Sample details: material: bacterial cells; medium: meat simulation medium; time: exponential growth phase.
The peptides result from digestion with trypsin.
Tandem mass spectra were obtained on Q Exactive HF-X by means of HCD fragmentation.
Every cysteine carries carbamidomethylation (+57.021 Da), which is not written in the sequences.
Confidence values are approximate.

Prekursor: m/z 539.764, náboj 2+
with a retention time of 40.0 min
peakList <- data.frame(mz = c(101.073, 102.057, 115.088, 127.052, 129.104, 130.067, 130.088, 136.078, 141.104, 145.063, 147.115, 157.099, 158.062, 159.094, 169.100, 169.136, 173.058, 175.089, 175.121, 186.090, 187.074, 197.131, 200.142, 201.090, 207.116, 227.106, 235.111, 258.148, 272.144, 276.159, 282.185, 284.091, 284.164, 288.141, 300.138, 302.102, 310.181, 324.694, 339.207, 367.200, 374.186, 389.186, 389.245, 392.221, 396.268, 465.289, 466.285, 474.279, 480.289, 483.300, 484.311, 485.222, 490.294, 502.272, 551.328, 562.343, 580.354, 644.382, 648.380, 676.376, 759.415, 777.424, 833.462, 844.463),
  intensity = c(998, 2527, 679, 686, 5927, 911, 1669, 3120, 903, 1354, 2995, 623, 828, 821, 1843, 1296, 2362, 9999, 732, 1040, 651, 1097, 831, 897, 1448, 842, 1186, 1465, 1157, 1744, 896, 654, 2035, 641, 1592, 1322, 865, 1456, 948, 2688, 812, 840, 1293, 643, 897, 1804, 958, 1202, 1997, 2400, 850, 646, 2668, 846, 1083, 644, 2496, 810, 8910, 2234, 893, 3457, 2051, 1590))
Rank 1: N[+0.9840]GETWTIEK
Conf.: almost certain, 98%
Lower-ranked matches: none
Modified residues: deamidation on N1
Calculated monoisotopic mass: 1077.4979 Da
Bonds covered: 7 of 8
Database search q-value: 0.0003
Source protein: Uncharacterized protein (CKN69_10410, A0A2R8A0H0)
Position in protein: 14-22
Protein's organism: Carnobacterium divergens
Measured neutral mass: 1077.513 Da
Peak labels: y1-H2O (129.104), y6 (777.424), y1 (147.115), y4 (490.294), immonium E (102.057), b2 (173.058), y5 (676.376), y2 (276.159), y1-NH3 (130.088), y2-H2O (258.148), a2 (145.063), b3 (302.102), y3 (389.245), y6-H2O (759.415), TWTI internal (502.272), TWT internal (389.186), immonium W (159.094), b3-H2O (284.091)